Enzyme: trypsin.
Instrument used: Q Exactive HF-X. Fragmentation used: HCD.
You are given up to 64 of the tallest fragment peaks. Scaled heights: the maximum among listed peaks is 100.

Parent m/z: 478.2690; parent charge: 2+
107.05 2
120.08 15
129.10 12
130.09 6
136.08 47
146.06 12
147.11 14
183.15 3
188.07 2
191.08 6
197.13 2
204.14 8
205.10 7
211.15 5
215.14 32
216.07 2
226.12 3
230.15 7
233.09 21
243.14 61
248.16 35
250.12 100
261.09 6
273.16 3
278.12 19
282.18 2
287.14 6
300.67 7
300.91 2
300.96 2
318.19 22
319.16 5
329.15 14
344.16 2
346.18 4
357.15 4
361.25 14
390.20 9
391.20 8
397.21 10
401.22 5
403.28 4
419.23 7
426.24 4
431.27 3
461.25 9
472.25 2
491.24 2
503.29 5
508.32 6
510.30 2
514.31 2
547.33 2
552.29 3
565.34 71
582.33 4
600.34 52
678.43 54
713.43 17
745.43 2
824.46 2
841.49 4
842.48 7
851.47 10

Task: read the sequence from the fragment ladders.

The precursor, m/z 478.2690 with charge state 2+, has neutral mass 954.523 Da.

y series from the C-terminal end, starting value H2O + H+ (19.018):
y1 147.11: +128.09 = K
y2 248.16: +101.05 = T
y3 361.25: +113.09 = L/I
y4 508.32: +147.07 = F
y5 565.34: +57.02 = G
y6 678.43: +113.09 = L/I
y7 841.49: +163.06 = Y
Beyond the last y ion, up to the whole peptide (MH+): 114.04 = N

b series, read from the N-terminus, starting from a proton (1.007):
b2 278.12: +277.11 = a gap, perhaps N + Y
b3 391.20: +113.08 = L/I

Record: peptide NYIGFITK, matched; mass 954.517 Da, calculated. The mass differences alone cannot distinguish L from I.

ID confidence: 0.90
Fragment ions: 147.11 [y1], 248.16 [y2], 361.25 [y3], 508.32 [y4], 565.34 [y5], 678.43 [y6], 841.49 [y7], 278.12 [b2], 391.20 [b3], 129.10 [y1-18], 130.09 [y1-17], 230.15 [y2-18], 547.33 [y5-18], 824.46 [y7-17], 261.09 [b2-17], 250.12 [a2], 197.13 [int(IT-18)], 205.10 [int(GF)], 215.14 [int(IT)], 318.19 [int(IGF)], 419.23 [int(GFIT)], 431.27 [int(IGFI)], 120.08 [immonium F], 136.08 [immonium Y]